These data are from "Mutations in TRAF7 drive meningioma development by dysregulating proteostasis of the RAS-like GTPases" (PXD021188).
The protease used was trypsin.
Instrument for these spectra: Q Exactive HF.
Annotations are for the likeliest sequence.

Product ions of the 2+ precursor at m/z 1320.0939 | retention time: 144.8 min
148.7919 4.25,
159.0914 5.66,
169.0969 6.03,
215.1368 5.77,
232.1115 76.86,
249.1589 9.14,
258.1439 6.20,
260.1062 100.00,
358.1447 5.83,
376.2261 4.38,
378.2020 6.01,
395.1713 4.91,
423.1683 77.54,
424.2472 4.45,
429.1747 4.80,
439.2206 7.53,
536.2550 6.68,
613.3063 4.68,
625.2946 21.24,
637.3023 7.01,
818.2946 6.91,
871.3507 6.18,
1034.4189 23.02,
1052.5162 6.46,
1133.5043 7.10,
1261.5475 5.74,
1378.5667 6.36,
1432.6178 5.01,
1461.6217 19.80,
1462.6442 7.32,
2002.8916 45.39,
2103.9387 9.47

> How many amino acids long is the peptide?
Length: 21 residues.

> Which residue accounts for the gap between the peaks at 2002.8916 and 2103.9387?
With a residue mass of 101.0477, threonine (T) matches the gap of 101.0471.

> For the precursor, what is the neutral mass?
(m/z − 1.00728) × 2 = 2638.173 Da.

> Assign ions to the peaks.
439.2206 = y3, 625.2946 = y4, 871.3507 = y6, 1034.4189 = y7, 1133.5043 = y8, 1261.5475 = y9, 1461.6217 = y11, 2002.8916 = y16, 2103.9387 = y17, 260.1062 = b2, 423.1683 = b3, 536.2550 = b4, 637.3023 = b5, 258.1439 = y2-H2O, 232.1115 = a2, 395.1713 = a3, 215.1368 = int IT, 358.1447 = int PME, 378.2020 = int YIT, 159.0914 = W immonium

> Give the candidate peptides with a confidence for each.
C[+57.0215]VYITPMEALAEQVYMDWYEK
Confidence in the match: 0.99

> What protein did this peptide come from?
U5 small nuclear ribonucleoprotein 200 kDa helicase (SNRNP200, O75643), residues 1376 to 1396.

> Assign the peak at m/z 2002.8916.
The ion at m/z 2002.8916 is y16, corresponding to the last 16 residues (PMEALAEQVYMDWYEK), charge 1+.